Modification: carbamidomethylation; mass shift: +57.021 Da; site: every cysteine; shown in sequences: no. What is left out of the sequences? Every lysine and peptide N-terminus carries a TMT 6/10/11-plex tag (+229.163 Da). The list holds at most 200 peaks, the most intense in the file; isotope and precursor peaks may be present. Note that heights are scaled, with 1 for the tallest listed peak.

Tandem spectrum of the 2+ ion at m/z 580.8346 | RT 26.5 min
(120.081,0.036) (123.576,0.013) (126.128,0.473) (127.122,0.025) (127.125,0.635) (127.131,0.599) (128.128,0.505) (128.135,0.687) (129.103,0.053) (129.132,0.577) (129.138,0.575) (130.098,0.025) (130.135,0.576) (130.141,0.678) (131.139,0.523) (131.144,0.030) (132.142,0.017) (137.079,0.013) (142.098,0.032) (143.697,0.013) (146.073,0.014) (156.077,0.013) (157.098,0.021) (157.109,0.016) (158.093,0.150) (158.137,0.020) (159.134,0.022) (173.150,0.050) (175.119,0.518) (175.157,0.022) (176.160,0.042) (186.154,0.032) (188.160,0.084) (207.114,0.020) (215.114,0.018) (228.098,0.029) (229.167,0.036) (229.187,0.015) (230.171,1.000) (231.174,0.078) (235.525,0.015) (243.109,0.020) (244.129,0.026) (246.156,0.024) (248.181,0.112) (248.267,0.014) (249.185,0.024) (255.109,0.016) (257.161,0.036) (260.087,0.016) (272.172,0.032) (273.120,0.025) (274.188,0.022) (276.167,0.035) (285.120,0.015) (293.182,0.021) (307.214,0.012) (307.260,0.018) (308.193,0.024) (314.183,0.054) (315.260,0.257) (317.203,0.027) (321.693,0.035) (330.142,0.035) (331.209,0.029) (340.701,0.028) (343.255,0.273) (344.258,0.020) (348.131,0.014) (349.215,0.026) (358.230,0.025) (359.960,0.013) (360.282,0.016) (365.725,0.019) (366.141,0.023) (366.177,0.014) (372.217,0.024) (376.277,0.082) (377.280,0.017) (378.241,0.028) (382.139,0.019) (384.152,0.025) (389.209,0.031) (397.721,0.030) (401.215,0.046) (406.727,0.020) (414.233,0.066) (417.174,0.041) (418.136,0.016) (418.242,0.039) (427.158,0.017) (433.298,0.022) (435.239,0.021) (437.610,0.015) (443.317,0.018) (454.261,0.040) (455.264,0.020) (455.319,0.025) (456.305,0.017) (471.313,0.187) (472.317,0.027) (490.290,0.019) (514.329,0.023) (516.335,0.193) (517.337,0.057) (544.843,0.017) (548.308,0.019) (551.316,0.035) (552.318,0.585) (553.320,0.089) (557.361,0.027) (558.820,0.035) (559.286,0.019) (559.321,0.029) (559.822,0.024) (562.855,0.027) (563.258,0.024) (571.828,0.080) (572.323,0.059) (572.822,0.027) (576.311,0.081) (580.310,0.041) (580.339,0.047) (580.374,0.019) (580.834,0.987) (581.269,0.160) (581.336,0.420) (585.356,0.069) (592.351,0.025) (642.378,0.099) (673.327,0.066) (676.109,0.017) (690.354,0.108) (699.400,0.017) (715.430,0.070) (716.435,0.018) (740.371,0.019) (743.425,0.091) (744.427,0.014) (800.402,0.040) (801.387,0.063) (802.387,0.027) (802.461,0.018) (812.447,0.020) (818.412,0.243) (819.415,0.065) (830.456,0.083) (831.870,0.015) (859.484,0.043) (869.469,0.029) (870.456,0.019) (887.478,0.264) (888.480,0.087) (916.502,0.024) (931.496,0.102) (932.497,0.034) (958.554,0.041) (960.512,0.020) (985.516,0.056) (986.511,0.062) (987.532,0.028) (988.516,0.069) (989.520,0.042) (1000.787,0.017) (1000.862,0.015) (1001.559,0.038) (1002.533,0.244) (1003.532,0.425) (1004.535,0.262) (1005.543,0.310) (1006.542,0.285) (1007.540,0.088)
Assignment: IQNGTSGVR, confident, 99%
Mods: only the fixed ones | Monoisotopic mass: 1159.6512 Da | Precursor error: +2.9 ppm | Backbone bonds with an ion: 8 of 8 | Protein match: Heterogeneous nuclear ribonucleoprotein H2 (Hnrnph2, P70333) | Species: Mus musculus | Residues the ladder does not order: none
Peak identities:
cleaved tag: 230.171
p(2+): 580.834
reporter ion: 128.135
reporter ion: 130.141
reporter ion: 127.125
reporter ion: 127.131
reporter ion: 129.132
reporter ion: 130.135
reporter ion: 129.138
reporter ion: 131.139
y1: 175.119
reporter ion: 128.128
reporter ion: 126.128
p(2+) iso1: 581.336
b1: 343.255
b7: 887.478
a1: 315.260
y8: 818.412
b2: 471.313
y1-NH3: 158.093
y7: 690.354
b4: 642.378
b5: 743.425
b7 iso1: 888.480
b6: 830.456
y6: 576.311
p-H2O(2+): 571.828
cleaved tag iso1: 231.174
a5: 715.430
b3: 585.356
y7-NH3: 673.327
y8 iso1: 819.415
y8-NH3: 801.387
y3-NH3: 314.183
y4-NH3: 401.215
a7: 859.484
y8-H2O: 800.402
y4: 418.242
y2-NH3: 257.161
reporter ion: 131.144
y3: 331.209
b7-H2O: 869.469
a3: 557.361
b2 iso1: 472.317
y8-NH3 iso1: 802.387
internal SGV: 244.129
reporter ion: 127.122
internal NGT: 273.120
y2: 274.188
b1 iso1: 344.258
b6-H2O: 812.447
b7-NH3: 870.456
y6-NH3: 559.286
a5 iso1: 716.435
a6: 802.461
a2: 443.317
reporter ion iso1: 132.142
y1-H2O: 157.109
internal NGT-H2O: 255.109
b5 iso1: 744.427

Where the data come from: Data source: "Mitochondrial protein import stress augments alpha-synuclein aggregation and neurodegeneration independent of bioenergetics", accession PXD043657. The specimen is from Mus musculus. Conditions of this sample: material: spinal cord, Triton X-100 insoluble fraction; extract: 0.5% Triton X-100 insoluble fraction. Digest: trypsin. Instrument for these spectra: Orbitrap Fusion Lumos.